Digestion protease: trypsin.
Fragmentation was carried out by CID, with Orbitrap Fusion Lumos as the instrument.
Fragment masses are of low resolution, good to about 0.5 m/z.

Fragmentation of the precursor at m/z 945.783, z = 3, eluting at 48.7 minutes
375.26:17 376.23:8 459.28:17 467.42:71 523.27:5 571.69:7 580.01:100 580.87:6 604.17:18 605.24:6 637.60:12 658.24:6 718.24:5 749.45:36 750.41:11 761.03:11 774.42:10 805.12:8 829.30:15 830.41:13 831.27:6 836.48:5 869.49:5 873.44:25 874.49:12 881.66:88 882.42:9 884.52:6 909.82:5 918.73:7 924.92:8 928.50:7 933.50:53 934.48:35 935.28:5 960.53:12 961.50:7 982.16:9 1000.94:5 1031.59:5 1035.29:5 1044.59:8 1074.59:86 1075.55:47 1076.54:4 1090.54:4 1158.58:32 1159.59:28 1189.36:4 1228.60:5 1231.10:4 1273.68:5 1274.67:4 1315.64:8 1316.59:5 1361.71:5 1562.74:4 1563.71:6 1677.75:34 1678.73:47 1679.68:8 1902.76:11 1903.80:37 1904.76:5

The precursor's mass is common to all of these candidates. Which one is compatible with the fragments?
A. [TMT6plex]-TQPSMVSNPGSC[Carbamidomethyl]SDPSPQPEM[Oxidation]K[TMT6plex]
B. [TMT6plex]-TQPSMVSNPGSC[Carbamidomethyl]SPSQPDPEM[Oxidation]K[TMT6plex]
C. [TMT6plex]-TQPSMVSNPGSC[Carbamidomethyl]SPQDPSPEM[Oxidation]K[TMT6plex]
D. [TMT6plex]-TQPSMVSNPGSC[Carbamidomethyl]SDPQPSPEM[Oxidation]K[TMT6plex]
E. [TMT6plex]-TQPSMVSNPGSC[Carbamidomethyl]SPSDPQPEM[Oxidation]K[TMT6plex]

D, that is, [TMT6plex]-TQPSMVSNPGSC[Carbamidomethyl]SDPQPSPEM[Oxidation]K[TMT6plex]. Tally of matched b and y ions: 22 for A, 20 for B, 23 for C, 26 for D and 19 for E.

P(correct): 0.99
Assigned peaks: y4(2+) (375.26), b2 (459.28), y6(2+) (467.42), y2 (523.27), y8(2+) (580.01), y9(2+) (637.60), b11(2+) (658.24), y4 (749.45), y4 M+1 (750.41), y11(2+) (761.03), b5 (774.42), y5 (836.48), b6 (873.44), b6 M+1 (874.49), y14(2+) (881.66), y6 (933.50), y6 M+1 (934.48), b7 (960.53), b7 M+1 (961.50), y16(2+) (982.16), b17(2+) (1000.94), y17(2+) (1031.59), b8 (1074.59), b8 M+1 (1075.55), y8 (1158.58), y8 M+1 (1159.59), b10 (1228.60), y9 (1273.68), y9 M+1 (1274.67), b11 (1315.64), b11 M+1 (1316.59), b13 (1562.74), b14 (1677.75), b16 (1902.76)